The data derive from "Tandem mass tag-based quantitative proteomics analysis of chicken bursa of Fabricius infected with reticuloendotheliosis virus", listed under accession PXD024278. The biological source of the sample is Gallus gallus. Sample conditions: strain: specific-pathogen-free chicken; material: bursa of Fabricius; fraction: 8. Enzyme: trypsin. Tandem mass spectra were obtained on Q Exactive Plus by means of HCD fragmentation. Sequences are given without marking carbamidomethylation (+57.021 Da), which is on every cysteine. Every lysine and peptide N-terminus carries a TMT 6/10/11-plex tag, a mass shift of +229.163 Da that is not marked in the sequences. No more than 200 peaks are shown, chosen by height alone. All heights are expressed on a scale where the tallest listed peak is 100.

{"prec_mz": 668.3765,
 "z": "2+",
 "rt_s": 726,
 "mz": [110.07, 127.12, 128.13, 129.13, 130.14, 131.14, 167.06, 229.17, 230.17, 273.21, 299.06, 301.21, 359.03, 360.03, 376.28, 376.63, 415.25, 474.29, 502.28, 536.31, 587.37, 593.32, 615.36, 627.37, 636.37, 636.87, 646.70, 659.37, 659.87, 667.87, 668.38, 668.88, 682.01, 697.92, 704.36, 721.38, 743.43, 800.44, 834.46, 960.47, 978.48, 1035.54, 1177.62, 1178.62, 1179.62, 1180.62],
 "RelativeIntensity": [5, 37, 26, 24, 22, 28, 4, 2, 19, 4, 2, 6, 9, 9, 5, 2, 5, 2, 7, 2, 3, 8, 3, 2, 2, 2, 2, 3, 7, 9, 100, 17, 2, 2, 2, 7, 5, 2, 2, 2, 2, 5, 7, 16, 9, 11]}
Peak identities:
  668.38 p(2+)
  127.12 reporter ion
  131.14 reporter ion
  128.13 reporter ion
  129.13 reporter ion
  130.14 reporter ion
  230.17 intact tag
  668.88 p(2+) 13C
  593.32 y3
  721.38 y4
  659.87 p-17(2+)
  502.28 b3
  301.21 b1
  743.43 b5
  376.28 y1
  1035.54 y7
  415.25 b2
  273.21 a1
  615.36 b4
  587.37 a4
  659.37 p-18(2+)
  474.29 a3
  960.47 b7
  800.44 b6
  834.46 y5
  704.36 y4-17
  536.31 y2
Suggested sequence: ANSIQGCK
Match probability: 99%
Precursor mass error: +0.2 ppm; Matched intensity: 78%; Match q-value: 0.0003; Residues whose order the peaks leave open: none